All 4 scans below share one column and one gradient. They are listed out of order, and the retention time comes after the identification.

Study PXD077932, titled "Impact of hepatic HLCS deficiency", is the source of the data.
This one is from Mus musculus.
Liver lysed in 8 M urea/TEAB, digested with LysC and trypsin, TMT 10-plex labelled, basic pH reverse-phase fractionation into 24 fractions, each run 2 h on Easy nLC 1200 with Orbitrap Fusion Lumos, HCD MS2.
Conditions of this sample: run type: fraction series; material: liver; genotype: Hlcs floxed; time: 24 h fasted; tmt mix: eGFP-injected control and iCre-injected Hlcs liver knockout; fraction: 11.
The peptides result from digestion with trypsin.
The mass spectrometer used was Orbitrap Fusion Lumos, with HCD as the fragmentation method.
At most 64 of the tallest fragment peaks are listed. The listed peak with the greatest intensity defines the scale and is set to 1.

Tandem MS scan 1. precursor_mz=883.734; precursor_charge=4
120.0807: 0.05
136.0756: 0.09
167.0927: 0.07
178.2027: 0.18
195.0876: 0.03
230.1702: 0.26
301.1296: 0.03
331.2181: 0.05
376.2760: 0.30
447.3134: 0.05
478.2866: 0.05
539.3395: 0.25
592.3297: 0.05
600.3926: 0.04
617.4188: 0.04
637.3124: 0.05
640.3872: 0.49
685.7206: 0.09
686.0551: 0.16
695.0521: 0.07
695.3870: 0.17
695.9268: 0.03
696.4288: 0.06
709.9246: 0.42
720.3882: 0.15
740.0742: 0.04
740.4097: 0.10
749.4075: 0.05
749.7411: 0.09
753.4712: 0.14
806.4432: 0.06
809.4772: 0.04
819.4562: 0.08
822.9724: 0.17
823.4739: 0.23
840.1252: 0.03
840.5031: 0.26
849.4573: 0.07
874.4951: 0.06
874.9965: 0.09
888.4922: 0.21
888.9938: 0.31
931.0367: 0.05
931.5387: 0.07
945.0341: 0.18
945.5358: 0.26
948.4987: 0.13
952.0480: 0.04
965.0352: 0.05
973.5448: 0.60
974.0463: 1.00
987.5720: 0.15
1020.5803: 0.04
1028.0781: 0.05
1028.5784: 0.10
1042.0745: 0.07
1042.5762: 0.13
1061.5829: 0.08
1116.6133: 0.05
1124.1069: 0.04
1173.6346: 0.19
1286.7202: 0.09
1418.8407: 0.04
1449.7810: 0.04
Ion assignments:
120.0807 immonium F
136.0756 immonium Y
167.0927 internal GH-28
195.0876 internal GH
230.1702 cleaved tag
301.1296 internal HY
331.2181 b1
376.2760 y1
478.2866 b2
539.3395 y2
592.3297 b3
600.3926 internal EIK(+229.16)
640.3872 y3
695.0521 b14^3
709.9246 b8^2
720.3882 b4
749.4075 b15^3
749.7411 b15^3 13C
753.4712 y4
819.4562 b5
822.9724 b10^2
823.4739 y5-17
840.5031 y5
888.4922 b11^2
888.9938 b11^2 13C
945.0341 b12^2
945.5358 b12^2 13C
948.4987 b6
965.0352 b13-17^2
973.5448 b13^2
974.0463 b13^2 13C
987.5720 y6
1042.0745 b14^2
1042.5762 b14^2 13C
1061.5829 b7
1116.6133 y7
1173.6346 y8
1286.7202 y9
1418.8407 b8
1449.7810 y10
Best hit: (+229.16)-TFNQVEIK(+229.16)PEMIGHYLGEFSITYK(+229.16) [very high]
Eluted at 71.5 min

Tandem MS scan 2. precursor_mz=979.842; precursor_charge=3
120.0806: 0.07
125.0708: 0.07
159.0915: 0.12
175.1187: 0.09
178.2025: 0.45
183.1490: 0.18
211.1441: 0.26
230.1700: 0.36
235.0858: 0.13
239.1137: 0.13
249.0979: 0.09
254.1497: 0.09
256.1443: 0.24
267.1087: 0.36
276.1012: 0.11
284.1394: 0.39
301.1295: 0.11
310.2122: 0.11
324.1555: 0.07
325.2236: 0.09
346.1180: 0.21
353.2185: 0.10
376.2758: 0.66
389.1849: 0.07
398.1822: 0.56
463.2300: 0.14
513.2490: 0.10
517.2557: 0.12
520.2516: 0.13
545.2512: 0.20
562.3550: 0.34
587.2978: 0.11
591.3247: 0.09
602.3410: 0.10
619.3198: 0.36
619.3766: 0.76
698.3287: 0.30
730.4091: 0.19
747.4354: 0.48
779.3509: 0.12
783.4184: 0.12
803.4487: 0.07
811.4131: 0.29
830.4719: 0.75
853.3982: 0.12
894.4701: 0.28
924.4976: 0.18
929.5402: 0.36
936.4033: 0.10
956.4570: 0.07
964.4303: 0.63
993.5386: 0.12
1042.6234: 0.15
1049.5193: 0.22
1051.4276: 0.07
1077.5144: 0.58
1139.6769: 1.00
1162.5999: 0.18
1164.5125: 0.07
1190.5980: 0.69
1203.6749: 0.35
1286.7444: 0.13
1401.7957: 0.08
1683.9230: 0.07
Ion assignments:
120.0806 immonium F
159.0915 immonium W
183.1490 internal IP-28
211.1441 internal IP
230.1700 cleaved tag
239.1137 a2
249.0979 b2-18
254.1497 internal PVG
256.1443 internal PW-28
267.1087 b2
276.1012 internal M(+15.99)Q
284.1394 internal PW
301.1295 internal WN
310.2122 internal PLV
346.1180 internal C(+57.02)GQ
353.2185 internal PVGV
376.2758 y1
398.1822 internal PWN
463.2300 b4
513.2490 internal PVGVC(+57.02)
520.2516 b5
545.2512 internal PWNF
562.3550 y2
591.3247 a6
602.3410 y8^2
619.3198 b6
619.3766 y3
730.4091 y4-17
747.4354 y4
779.3509 b7
830.4719 y5-64
894.4701 y5
929.5402 y6-64
964.4303 b9
993.5386 y6
1042.6234 y7-64
1049.5193 a10
1077.5144 b10
1139.6769 y8-64
1162.5999 a11
1190.5980 b11
1203.6749 y8
1286.7444 y9-64
1683.9230 y12-64
Best hit: HEPVGVC(+57.02)GQIIPWNFPLVM(+15.99)QGWK(+229.16) [very high]
Eluted at 71.7 min

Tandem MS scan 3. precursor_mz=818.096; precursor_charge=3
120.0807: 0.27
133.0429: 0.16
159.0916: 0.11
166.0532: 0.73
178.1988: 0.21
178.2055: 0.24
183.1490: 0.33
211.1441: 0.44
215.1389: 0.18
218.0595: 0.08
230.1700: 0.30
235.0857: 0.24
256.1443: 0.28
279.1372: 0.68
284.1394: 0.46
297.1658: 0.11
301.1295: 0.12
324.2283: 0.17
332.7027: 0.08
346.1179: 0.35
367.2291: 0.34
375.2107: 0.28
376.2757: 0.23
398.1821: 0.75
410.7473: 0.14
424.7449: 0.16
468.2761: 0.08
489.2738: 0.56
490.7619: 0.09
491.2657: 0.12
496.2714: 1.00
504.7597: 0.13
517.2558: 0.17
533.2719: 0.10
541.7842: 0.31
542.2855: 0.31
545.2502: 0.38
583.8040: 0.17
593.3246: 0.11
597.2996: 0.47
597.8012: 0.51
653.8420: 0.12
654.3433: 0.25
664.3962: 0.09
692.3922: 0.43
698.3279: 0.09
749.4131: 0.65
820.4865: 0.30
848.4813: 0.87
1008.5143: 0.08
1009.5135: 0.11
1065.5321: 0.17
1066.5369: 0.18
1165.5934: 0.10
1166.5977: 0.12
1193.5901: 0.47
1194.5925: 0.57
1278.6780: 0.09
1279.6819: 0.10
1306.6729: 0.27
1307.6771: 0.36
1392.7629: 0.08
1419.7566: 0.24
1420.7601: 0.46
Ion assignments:
120.0807 immonium F
133.0429 immonium C(cam)
159.0916 immonium W
166.0532 y1
183.1490 internal IP-28
211.1441 internal IP
215.1389 y2-64
218.0595 internal C(+57.02)G
230.1700 cleaved tag
256.1443 internal PW-28
279.1372 y2
284.1394 internal PW
297.1658 b3^2
301.1295 internal WN
324.2283 internal IIP
346.1179 internal C(+57.02)GQ
367.2291 b1
375.2107 b5^2
398.1821 internal PWN
424.7449 b6^2
468.2761 a2
489.2738 y4
496.2714 b2
504.7597 b7^2
533.2719 b8^2
545.2502 internal PWNF
593.3246 b3
597.2996 b9^2
597.8012 b9^2 13C
653.8420 b10^2
664.3962 a4
692.3922 b4
749.4131 b5
820.4865 a6
848.4813 b6
1008.5143 b7
1065.5321 b8
1066.5369 b8 13C
1165.5934 a9
1166.5977 a9 13C
1193.5901 b9
1194.5925 b9 13C
1278.6780 a10
1279.6819 a10 13C
1306.6729 b10
1307.6771 b10 13C
1419.7566 b11
Best hit: (+229.16)-HEPVGVC(+57.02)GQIIPWNFPLLM(+15.99) [very high]
Eluted at 76.7 min

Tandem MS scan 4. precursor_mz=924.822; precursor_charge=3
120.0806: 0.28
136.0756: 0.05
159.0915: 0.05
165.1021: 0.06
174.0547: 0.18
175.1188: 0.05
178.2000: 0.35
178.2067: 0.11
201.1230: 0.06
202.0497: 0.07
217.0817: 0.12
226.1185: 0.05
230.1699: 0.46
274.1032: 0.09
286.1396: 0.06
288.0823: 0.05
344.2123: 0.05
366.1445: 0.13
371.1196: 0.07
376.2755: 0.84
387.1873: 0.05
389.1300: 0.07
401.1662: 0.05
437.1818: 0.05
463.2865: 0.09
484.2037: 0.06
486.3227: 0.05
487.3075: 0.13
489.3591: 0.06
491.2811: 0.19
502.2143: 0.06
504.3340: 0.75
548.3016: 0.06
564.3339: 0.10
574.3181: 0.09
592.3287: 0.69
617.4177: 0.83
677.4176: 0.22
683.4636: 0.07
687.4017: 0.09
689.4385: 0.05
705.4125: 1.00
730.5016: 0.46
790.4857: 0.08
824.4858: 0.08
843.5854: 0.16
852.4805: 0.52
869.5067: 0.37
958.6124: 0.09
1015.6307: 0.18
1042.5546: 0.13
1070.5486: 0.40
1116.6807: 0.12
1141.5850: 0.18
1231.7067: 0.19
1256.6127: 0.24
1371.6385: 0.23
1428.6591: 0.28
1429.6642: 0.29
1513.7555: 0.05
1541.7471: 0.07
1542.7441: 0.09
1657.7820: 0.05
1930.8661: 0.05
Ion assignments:
120.0806 immonium F
159.0915 immonium W
217.0817 internal DT
230.1699 cleaved tag
274.1032 internal DTG
286.1396 internal DGL
288.0823 internal DDG
344.2123 b2
366.1445 internal FW(+31.99)
376.2755 y1
387.1873 internal GLDT
389.1300 internal DTGD
401.1662 internal DDGL
437.1818 internal FW(+31.99)A
463.2865 a3
486.3227 y2-18
487.3075 y2-17
491.2811 b3
504.3340 y2
564.3339 a4
574.3181 b4-18
592.3287 b4
617.4177 y3
677.4176 a5
687.4017 b5-18
705.4125 b5
730.5016 y4
824.4858 a6
843.5854 y5
852.4805 b6
958.6124 y6
1015.6307 y7
1042.5546 a7
1070.5486 b7
1116.6807 y8
1141.5850 b8
1231.7067 y9
1256.6127 b9
1371.6385 b10
1428.6591 b11
1429.6642 b11 13C
1513.7555 a12
1541.7471 b12
1542.7441 b12 13C
Best hit: (+229.16)-GGFTIFW(+31.99)ADDGLDTGDLLLQK(+229.16) [high]
Eluted at 78.6 min